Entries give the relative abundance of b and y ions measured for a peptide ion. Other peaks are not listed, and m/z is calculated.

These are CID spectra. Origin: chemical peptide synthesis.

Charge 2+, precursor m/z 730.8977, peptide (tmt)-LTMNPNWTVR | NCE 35
274.187 30 y2
343.254 370 b1
375.235 40 y3
443.730 20 y7++
444.302 280 b2
561.314 80 y4
575.342 270 b3
675.357 30 y5
689.385 879 b4
772.410 649 y6
786.438 50 b5
886.453 390 y7
900.481 420 b6
1017.493 390 y8
1086.560 180 b7
1118.541 999 y9
1187.608 160 b8
1286.677 180 b9

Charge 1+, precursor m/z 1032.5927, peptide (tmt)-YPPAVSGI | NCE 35
393.234 90 b1
490.286 20 b2
543.314 30 y6
640.366 999 y7
658.376 100 b4
757.445 180 b5
844.477 80 b6
901.498 40 b7

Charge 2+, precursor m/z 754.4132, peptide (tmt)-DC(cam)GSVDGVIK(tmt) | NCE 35
345.197 110 b1
376.276 270 y1
489.360 190 y2
505.228 50 b2
562.249 40 b3
588.428 30 y3
645.450 999 y4
649.281 120 b4
760.477 80 y5
859.545 50 y6
863.377 999 b6
920.398 70 b7
946.577 30 y7
1003.599 60 y8
1019.467 190 b8
1132.551 160 b9
1163.629 90 y9

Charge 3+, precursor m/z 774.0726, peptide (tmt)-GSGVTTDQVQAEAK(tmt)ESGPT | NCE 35
274.140 40 y3
287.192 10 b1
361.172 30 y4
459.758 20 y7++
490.214 40 y5
524.280 10 y8++
530.314 40 b4
559.798 20 y9++
623.827 20 y10++
631.361 80 b5
673.362 50 y11++
732.409 70 b6
794.904 20 y13++
845.428 20 y14++
847.472 80 y6
895.952 10 y15++
916.002 430 b14++
918.509 70 y7
945.486 50 y16++
973.997 20 y17++
975.494 60 b8
980.523 519 b15++
1017.513 10 y18++
1024.039 939 b16++
1047.552 30 y8
1052.550 999 b17++
1074.563 70 b9
1101.076 30 b18++
1118.589 20 y9
1202.621 10 b10
1246.648 20 y10
1273.659 10 b11

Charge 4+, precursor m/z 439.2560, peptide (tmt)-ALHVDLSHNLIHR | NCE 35
175.119 60 y1
276.179 290 b3++
301.207 20 b1
312.178 150 y2
325.713 60 b4++
326.698 110 y5++
368.212 120 b8+++
368.868 20 y9+++
383.226 150 b5++
395.228 300 y6++
401.891 70 y10+++
406.226 999 b9+++
414.291 200 b2
425.262 450 y3
443.921 70 b10+++
481.615 20 b11+++
483.285 40 b7++
495.286 140 y8++
527.302 130 b12+++
538.346 240 y4
551.350 260 b3
552.799 340 y9++
602.333 310 y10++
608.835 70 b9++
652.389 90 y5
665.377 30 b10++
721.919 50 b11++
789.448 30 y6
965.562 10 b7

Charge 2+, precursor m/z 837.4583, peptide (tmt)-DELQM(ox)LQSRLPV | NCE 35
328.223 22 y3
345.197 471 b1
474.240 415 b2
484.324 90 y4
571.356 247 y5
587.324 303 b3
665.363 112 y11++
673.850 651 b9++
699.415 258 y6
715.382 449 b4
730.392 999 b10++
778.919 258 b11++
812.499 191 y7
862.418 135 b5
959.534 112 y8
975.502 146 b6
1087.593 112 y9
1103.560 157 b7
1190.592 45 b8
1200.677 168 y10
1329.719 258 y11
1346.694 34 b9
1459.778 79 b10

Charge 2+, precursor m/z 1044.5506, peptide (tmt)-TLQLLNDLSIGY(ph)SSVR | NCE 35
331.218 40 b1
361.219 10 y3
444.302 110 b2
448.251 30 y4
572.361 260 b3
588.768 100 y10++
685.445 260 b4
691.281 40 y5
702.332 10 y12++
748.303 290 y6
798.529 240 b5
822.903 10 y14++
861.387 130 y7
879.445 10 y15++
912.572 190 b6
948.419 310 y8
1027.599 999 b7
1061.503 719 y9
1140.683 220 b8
1176.530 150 y10
1227.715 150 b9
1290.573 270 y11
1340.799 100 b10
1397.820 30 b11
1403.657 180 y12
1516.741 130 y13
1640.850 30 b12
1727.882 10 b13
1757.883 60 y15
1913.982 20 b15